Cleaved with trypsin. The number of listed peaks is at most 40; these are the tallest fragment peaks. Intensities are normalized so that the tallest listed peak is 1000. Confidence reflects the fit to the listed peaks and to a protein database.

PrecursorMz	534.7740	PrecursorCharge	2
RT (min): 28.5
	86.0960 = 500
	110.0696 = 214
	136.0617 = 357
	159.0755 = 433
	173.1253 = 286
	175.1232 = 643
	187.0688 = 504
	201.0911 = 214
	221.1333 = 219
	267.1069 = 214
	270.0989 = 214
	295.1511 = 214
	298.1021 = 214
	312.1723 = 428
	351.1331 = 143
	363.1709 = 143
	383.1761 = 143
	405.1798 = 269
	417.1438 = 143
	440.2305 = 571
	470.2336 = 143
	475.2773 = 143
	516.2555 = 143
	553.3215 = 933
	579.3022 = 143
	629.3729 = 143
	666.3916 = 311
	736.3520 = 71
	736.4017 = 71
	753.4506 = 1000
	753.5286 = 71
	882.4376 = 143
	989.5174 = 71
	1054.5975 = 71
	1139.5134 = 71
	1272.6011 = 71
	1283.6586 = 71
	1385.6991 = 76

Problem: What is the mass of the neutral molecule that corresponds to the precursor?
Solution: Applying (m/z − 1.00728) × 2 yields 1067.533 Da.

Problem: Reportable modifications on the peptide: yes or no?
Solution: No, none.

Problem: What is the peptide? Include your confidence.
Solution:
- DAESLLQHR - 0.99

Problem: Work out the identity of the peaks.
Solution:
mz,ion
753.45,y6
553.32,y4
175.12,y1
440.23,y3
187.07,b2
86.10,Imm-L/I
159.08,a2
312.17,y2
666.39,y5
110.07,Imm-H
295.15,y2-NH3
298.10,b3-H2O
882.44,y7
736.40,y6-NH3

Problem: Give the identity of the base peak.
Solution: m/z 753.4506, ion y6, the last 6 residues (SLLQHR), charge 1+.

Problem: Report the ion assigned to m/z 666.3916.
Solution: m/z 666.3916 is identified as y5, representing the last 5 residues (LLQHR), charge 1+.

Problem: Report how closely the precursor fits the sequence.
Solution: Theoretical m/z 534.7753; mass error -2.4 ppm.

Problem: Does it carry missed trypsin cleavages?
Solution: None.